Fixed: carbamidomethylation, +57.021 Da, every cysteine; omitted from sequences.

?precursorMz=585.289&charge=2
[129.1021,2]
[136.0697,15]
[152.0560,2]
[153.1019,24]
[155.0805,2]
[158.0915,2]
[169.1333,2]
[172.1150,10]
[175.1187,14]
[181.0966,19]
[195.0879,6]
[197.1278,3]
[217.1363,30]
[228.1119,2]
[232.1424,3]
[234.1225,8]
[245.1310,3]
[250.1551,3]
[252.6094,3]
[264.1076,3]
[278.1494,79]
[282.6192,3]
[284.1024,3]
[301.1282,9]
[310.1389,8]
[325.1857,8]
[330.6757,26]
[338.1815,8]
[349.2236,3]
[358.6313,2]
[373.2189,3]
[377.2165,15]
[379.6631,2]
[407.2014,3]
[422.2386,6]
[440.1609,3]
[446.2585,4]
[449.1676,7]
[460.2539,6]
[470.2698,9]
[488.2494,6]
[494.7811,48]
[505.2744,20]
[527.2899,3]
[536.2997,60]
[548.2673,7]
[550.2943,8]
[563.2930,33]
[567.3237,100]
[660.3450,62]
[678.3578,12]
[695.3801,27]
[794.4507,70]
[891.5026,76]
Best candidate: T(ph)PPVQPPPTR
Confidence: 0.99
Alternative assignments: nothing close
Modifications: phosphorylation on T1 | Chemical formula: C49H81N14O17P | Share of listed intensity explained: 65% | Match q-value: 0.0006 | Taxon: Homo sapiens | Neutral mass: 1168.563 Da | Order taken from the database: P8-T9
Annotated peaks: 175.1187 = y1, 373.2189 = y3, 470.2698 = y4, 567.3237 = y5, 695.3801 = y6, 794.4507 = y7, 891.5026 = y8, 446.2585 = y8++, 494.7811 = y9++, 158.0915 = y1-NH3, 550.2943 = y5-NH3, 678.3578 = y6-NH3, 181.0966 = b2-H3PO4, 278.1494 = b3-H3PO4, 377.2165 = b4-H3PO4, 505.2744 = b5-H3PO4, 536.2997 = precursor-H3PO4++, 169.1333 = internal PV-CO, 197.1278 = internal PV, 325.1857 = internal PVQ, 422.2386 = internal PPVQ

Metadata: The specimen is from Homo sapiens. Experimental condition: material: cancer cell line. The digestion used trypsin. Acquisition instrument: Q Exactive Plus.